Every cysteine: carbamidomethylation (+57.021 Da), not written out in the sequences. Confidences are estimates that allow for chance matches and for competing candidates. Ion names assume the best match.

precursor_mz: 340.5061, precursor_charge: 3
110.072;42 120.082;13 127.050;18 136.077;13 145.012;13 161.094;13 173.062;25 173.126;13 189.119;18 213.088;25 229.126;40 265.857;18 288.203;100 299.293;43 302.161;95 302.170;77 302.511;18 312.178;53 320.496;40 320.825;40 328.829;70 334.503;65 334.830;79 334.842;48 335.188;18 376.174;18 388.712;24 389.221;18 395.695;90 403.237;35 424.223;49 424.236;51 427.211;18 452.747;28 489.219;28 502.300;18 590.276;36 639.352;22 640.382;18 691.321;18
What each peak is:
288.203	y2
403.237	y3
502.300	y4
639.352	y5
388.712	y6^2+
424.236	y7^2+
452.747	y8^2+
302.170	y8^3+
173.062	b2
334.503	parent-18^3+
334.830	parent-17^3+
489.219	int HHVD
110.072	immonium H
334.842	parent-18^3+ 13C
389.221	y6^2+ 13C
Matches:
1) DGAHHVDLR | secure, 99%
Monoisotopic mass: 1018.4944 Da | Share of listed intensity explained: 45% | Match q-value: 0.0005 | Residues whose order the peaks leave open: L8-R9

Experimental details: This sample is of Vitis vinifera origin. Sample conditions: material: leaf apoplastic fluid; extract: apoplastic proteins, methanol/ammonium acetate precipitated, in-gel trypsin digest. The protein sample was treated with trypsin for digestion. The instrument was TripleTOF 6600.